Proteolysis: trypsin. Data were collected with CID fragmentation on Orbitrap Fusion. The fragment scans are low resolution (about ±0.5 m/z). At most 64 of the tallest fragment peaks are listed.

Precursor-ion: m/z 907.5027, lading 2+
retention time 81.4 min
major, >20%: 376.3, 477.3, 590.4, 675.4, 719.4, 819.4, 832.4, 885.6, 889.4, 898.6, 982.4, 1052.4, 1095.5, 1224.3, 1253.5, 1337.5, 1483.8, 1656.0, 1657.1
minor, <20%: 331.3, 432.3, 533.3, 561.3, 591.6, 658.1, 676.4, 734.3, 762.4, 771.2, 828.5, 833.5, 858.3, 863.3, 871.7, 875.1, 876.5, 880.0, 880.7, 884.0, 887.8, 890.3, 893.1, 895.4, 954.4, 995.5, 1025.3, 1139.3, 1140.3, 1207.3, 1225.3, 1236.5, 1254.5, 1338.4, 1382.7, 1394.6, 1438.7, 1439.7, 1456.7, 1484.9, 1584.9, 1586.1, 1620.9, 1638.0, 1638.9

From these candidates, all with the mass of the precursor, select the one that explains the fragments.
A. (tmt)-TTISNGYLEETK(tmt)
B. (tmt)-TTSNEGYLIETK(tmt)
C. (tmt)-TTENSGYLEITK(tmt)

Answer: C
b and y ion matches: 9 for A, 17 for B and 22 for C.

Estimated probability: 99%
Explained peaks:
b1+	331.3
y1+	376.3
b2+	432.3
y2+	477.3
a3+	533.3
b3+	561.3
y3+	590.4
b4+	675.4
b4+ isotope	676.4
y4+	719.4
a5+	734.3
b5+	762.4
b6+	819.4
y5+	832.4
y5+ isotope	833.5
precursor-H2O++	898.6
a7+	954.4
b7+	982.4
y6+	995.5
y7+	1052.4
b8+	1095.5
y10+	1382.7
b11+	1438.7
b11+ isotope	1439.7
y11+	1483.8
y11+ isotope	1484.9